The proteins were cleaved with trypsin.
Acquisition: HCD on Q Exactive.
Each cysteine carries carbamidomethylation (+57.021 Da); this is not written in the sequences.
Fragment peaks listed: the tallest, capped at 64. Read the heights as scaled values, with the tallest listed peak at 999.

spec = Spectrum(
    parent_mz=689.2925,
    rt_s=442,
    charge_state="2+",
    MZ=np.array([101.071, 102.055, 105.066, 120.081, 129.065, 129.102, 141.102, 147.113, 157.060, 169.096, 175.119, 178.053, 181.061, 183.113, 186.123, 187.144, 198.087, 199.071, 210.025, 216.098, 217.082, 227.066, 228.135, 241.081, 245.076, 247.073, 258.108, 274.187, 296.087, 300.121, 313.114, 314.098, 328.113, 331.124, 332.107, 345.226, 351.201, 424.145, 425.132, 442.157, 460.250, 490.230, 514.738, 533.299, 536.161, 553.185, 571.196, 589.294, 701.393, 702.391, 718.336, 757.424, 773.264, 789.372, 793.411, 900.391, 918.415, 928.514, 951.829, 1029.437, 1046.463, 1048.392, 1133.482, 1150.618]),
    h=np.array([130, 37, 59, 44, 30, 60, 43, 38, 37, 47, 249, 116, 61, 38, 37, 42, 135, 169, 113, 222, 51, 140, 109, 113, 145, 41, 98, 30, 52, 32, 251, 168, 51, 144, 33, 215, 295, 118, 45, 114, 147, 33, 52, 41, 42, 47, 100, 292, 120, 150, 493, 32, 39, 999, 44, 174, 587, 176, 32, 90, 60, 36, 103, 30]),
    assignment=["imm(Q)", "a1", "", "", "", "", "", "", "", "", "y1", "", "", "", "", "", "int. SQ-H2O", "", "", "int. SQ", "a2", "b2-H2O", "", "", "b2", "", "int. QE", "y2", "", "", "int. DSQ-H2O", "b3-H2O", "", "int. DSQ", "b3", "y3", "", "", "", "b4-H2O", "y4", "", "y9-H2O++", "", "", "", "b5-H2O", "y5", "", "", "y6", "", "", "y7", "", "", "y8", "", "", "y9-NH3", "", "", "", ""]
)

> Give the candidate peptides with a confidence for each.
EDSQEAQ[Deamidated]EDAVR, high, 99%

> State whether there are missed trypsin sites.
It has none.